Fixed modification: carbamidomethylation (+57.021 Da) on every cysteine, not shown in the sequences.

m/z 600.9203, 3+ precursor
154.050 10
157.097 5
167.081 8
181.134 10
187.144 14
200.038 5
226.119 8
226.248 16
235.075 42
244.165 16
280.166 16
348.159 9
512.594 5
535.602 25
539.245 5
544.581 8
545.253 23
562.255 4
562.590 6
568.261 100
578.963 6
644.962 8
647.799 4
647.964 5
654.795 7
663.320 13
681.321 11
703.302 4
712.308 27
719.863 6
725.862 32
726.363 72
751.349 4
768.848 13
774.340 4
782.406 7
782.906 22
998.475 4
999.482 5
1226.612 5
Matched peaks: y2 (244.165); y6 (751.349); y11²⁺ (654.795); y12²⁺ (712.308); y13²⁺ (768.848); y14³⁺ (545.253); y3-H3PO4²⁺ (157.097); y12-H3PO4²⁺ (663.320); y12-H2O²⁺ (703.302); y13-H3PO4²⁺ (719.863); b2-H3PO4 (167.081); b3-H3PO4 (280.166); p-H3PO4³⁺ (568.261)
Suggested sequence: S(+79.97)PIDDEAELSRPS(+79.97)PK
Chance of being right: 0.75
Next best: S(+79.97)PIDDEAELS(+79.97)RPSPK (confidence 0.10)
The fragments leave the site open.
Measured neutral mass: 1799.739 Da

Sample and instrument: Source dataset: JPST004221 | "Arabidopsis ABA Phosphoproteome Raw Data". The analysed material came from Arabidopsis thaliana. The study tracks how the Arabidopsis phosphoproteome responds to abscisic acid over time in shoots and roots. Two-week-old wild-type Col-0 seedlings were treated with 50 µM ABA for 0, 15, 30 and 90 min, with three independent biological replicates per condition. Sample details: strain: Col-0; genotype: wild type; material: root; treatment: abscisic acid (ABA); dose: 50 µM; time: 0 min; extract: phosphopeptide enrichment (HAMMOC). Proteolysis was carried out with trypsin. The spectra come from Q Exactive, and fragmentation was by HCD.